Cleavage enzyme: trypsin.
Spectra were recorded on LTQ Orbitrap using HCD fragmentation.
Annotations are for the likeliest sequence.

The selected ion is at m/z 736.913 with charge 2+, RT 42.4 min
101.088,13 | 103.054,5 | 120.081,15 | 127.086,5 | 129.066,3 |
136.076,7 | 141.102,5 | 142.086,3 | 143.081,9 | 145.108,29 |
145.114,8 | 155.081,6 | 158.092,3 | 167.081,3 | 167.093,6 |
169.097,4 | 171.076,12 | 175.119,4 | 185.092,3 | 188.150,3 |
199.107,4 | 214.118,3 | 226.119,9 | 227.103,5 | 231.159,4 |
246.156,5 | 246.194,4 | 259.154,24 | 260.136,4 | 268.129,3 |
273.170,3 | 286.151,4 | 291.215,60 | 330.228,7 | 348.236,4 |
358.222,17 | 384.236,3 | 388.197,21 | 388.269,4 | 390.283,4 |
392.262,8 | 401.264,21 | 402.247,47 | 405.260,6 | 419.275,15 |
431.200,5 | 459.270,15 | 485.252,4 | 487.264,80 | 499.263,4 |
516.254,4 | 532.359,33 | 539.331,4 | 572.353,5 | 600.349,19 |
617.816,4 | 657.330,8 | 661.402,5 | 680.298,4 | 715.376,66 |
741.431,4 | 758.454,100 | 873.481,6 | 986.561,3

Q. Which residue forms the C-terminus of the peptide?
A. The residue is lysine (K).

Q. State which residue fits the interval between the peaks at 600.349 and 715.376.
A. The match is aspartate (D): gap 115.027, residue mass 115.027.

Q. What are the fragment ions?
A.
291.215	y1
419.275	y2
532.359	y3
661.402	y4
758.454	y5
873.481	y6
986.561	y7
259.154	b1
358.222	b2
487.264	b3
600.349	b4
715.376	b5
401.264	y2-H2O
402.247	y2-NH3
741.431	y5-NH3
231.159	a1
330.228	a2
459.270	a3
572.353	a4
199.107	int PE-CO
227.103	int PE
145.108	whole tag

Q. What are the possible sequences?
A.
1. [+144.1021]-NVEIDPEIQK[+144.1021] | confident, 99%